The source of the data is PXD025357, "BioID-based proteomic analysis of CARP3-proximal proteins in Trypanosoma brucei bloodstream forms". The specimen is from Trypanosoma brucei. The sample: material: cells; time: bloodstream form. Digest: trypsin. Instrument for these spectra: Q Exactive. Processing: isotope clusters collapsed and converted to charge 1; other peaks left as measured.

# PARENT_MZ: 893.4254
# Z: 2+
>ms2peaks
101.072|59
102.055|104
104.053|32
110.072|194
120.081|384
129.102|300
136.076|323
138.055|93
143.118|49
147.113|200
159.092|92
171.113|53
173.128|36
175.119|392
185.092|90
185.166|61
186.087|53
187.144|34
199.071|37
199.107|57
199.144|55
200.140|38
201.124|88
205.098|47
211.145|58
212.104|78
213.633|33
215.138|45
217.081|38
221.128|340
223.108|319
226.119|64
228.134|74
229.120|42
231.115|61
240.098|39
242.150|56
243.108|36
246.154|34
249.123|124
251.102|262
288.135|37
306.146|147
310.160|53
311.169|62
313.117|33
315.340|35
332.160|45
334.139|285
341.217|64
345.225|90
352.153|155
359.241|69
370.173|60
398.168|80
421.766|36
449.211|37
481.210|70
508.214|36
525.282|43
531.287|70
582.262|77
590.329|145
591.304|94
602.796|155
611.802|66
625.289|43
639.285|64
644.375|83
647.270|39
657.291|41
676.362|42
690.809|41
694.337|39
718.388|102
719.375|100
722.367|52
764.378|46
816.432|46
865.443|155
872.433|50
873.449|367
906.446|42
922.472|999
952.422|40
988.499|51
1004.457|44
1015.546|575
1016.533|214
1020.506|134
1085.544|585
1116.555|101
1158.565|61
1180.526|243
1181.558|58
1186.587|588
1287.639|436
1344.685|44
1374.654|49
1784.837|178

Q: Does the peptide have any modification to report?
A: No modifications to list.

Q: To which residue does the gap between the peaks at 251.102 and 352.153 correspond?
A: The match is threonine (T): gap 101.051, residue mass 101.048.

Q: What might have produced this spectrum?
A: {"SYTFTTYGFQSASGIR": 0.99}

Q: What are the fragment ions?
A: 101.072: immonium Q; 120.081: immonium F; 136.076: immonium Y; 143.118: GI-CO internal; 171.113: GI internal; 175.119: y1; 205.098: GF internal; 221.128: TF-CO internal; 223.108: a2; 231.115: TF-H2O internal; 249.123: TF internal; 251.102: b2; 334.139: b3-H2O; 345.225: y3; 352.153: b3; 481.210: b4-H2O; 582.262: b5-H2O; 590.329: y6; 718.388: y7; 865.443: y8; 922.472: y9; 1085.544: y10; 1186.587: y11; 1287.639: y12

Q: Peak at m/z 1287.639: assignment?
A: Ion: y12. m/z: 1287.639. Corresponds to the last 12 residues (TTYGFQSASGIR), charge 1+.

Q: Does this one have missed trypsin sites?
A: No, none.

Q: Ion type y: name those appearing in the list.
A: y1, y3, y6, y7, y8, y9, y10, y11 and y12.

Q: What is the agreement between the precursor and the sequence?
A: Calculated m/z: 893.4258; error: -0.4 ppm.